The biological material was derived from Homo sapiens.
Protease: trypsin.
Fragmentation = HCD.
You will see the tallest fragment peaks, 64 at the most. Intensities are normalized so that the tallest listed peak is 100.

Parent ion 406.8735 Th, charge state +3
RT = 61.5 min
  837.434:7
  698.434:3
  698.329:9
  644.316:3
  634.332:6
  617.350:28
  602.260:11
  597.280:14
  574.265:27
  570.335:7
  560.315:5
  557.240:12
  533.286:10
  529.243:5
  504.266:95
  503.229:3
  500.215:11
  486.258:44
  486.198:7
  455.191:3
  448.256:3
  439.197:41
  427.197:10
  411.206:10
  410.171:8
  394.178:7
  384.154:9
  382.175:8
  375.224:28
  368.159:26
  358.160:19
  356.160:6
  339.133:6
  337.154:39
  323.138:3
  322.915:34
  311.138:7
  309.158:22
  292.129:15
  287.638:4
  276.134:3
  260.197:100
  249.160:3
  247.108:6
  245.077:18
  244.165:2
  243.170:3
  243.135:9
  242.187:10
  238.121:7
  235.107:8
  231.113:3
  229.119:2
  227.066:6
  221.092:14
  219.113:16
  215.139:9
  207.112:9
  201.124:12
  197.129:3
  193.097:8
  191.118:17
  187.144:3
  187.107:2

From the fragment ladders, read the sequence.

At charge 3+, a precursor m/z of 406.8735 gives a neutral mass of 1217.599 Da.

Series: y; read from: C-terminus; start: water plus a proton (19.018):
y2 260.197: +241.179 = a gap (could be K + L/I, in either order)
y3 375.224: +115.027 = D
y4 504.266: +129.042 = E
y5 617.350: +113.084 = L/I
y7 837.434: +220.084 = a gap (could be G + Y, in either order)
Beyond the last y ion, up to the whole peptide (MH+): 381.17 = an unassigned stretch

b series from the N-terminal end, starting value H+ (1.007):
b2 219.113: +218.106 = a gap (could be A + F, in either order)
b3 382.175: +163.062 = Y
b4 439.197: +57.022 = G
b5 602.260: +163.063 = Y

Sequence with mass gaps: [gap 218.106]YGYLED[gap 241.179]. Each L may be isoleucine.

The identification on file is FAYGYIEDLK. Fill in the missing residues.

FA accounts for the 218.106 gap (calc. 218.106).
LK accounts for the 241.179 gap (calc. 241.179).
The whole peptide comes to 1217.597 Da, against 1217.599 measured.

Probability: 0.99
Peaks accounted for: 260.197 -> y2 | 375.224 -> y3 | 504.266 -> y4 | 617.350 -> y5 | 837.434 -> y7 | 219.113 -> b2 | 382.175 -> b3 | 439.197 -> b4 | 602.260 -> b5 | 242.187 -> y2-H2O | 243.170 -> y2-NH3 | 486.258 -> y4-H2O | 191.118 -> a2 | 574.265 -> a5 | 193.097 -> internal YG-CO | 201.124 -> internal DL-CO | 207.112 -> internal AY-CO | 215.139 -> internal IE-CO | 221.092 -> internal YG | 227.066 -> internal ED-H2O | 229.119 -> internal DL | 235.107 -> internal AY | 243.135 -> internal IE | 245.077 -> internal ED | 292.129 -> internal AYG | 358.160 -> internal IED | 384.154 -> internal YGY | 455.191 -> internal AYGY